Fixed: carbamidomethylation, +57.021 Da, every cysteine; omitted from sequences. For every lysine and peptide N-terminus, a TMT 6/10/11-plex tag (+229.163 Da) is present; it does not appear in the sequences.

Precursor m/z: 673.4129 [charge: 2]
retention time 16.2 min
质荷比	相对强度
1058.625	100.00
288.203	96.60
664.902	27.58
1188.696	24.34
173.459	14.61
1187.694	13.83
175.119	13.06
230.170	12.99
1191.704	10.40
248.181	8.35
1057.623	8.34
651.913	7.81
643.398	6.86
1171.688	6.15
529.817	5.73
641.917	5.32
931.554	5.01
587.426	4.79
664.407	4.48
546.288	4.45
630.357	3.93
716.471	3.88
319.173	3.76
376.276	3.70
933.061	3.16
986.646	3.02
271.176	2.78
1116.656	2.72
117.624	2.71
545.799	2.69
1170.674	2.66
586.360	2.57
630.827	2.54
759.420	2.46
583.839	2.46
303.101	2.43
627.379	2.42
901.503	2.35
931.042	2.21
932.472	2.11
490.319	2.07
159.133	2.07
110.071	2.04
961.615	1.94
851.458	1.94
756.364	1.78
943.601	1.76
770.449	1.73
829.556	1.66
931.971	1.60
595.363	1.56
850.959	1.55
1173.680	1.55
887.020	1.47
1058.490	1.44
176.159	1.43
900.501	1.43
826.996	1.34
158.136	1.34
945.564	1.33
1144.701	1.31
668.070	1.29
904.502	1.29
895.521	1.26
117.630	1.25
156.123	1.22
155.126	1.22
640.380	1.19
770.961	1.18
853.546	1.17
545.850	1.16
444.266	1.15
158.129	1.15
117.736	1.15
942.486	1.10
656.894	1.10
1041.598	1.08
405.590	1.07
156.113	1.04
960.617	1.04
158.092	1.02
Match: KELNDIR
Confidence: 95%
Competing matches: none in contention
Modified residues: only the fixed ones; Elemental formula: C53[13C]8H106N14[15N]2O17; Error: -1.4 ppm; Share of listed intensity explained: 57%; Bonds covered: 6 of 6; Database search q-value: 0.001; Measured neutral mass: 1344.811 Da
Peak annotations:
m/z 158.09: y1-17
m/z 175.12: y1
m/z 230.17: whole tag
m/z 271.18: y2-17
m/z 288.20: y2
m/z 529.82: b5(2+)
m/z 586.36: b6(2+)
m/z 587.43: b1
m/z 630.36: y5
m/z 664.41: precursor-18(2+)
m/z 664.90: precursor-17(2+)
m/z 716.47: b2
m/z 829.56: b3
m/z 943.60: b4
m/z 1041.60: b5-17
m/z 1058.63: b5

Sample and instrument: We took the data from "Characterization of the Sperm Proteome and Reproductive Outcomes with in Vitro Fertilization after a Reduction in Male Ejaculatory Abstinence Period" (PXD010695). The analysed material came from Homo sapiens. The protein sample was treated with trypsin for digestion. The measurements used Orbitrap Fusion as the mass spectrometer and HCD for fragmentation.